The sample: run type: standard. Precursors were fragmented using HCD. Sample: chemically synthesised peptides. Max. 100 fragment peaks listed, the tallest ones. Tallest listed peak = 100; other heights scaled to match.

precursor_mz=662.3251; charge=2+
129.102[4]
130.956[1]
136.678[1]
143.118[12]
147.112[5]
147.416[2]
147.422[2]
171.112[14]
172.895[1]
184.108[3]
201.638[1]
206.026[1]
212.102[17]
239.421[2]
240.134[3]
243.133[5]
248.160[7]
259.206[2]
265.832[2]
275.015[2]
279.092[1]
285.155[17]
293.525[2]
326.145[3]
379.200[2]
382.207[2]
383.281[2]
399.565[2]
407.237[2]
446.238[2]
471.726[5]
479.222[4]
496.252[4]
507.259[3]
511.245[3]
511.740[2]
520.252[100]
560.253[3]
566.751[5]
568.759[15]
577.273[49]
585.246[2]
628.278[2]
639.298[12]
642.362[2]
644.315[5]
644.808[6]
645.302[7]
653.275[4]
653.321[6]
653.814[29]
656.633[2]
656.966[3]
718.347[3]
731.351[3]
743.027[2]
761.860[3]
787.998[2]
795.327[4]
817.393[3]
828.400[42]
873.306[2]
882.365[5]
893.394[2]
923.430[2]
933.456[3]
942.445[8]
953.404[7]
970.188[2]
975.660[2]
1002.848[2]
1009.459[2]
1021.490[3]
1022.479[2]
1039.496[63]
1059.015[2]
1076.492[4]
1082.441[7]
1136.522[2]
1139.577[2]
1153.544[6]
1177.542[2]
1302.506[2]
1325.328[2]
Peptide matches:
- GLNPNPSHQMTK [secure, 99%]
Formula: C55H90N18O18S
Precursor mass error: -3.4 ppm
Order not shown by the fragments: G1-L2
Identified fragments: 129.10: y(1)-H2O | 143.12: a(2) | 147.11: y(1) | 171.11: b(2) | 184.11: internal NP-CO | 212.10: internal NP | 248.16: y(2) | 285.16: b(3) | 326.15: internal NPN | 379.20: y(3) | 382.21: b(4) | 471.73: y(8)++ | 479.22: b(5)-NH3 | 496.25: b(5) | 507.26: y(4) | 511.25: y(9)-H2O++ | 511.74: y(9)-NH3++ | 520.25: y(9)++ | 568.76: y(10)-NH3++ | 577.27: y(10)++ | 644.32: y(5) | 653.32: precursor-H2O++ | 653.81: precursor-NH3++ | 731.35: y(6) | 817.39: b(8) | 828.40: y(7) | 942.45: y(8) | 1021.49: y(9)-H2O | 1022.48: y(9)-NH3 | 1039.50: y(9) | 1076.49: b(10) | 1136.52: y(10)-NH3 | 1153.54: y(10) | 1177.54: b(11)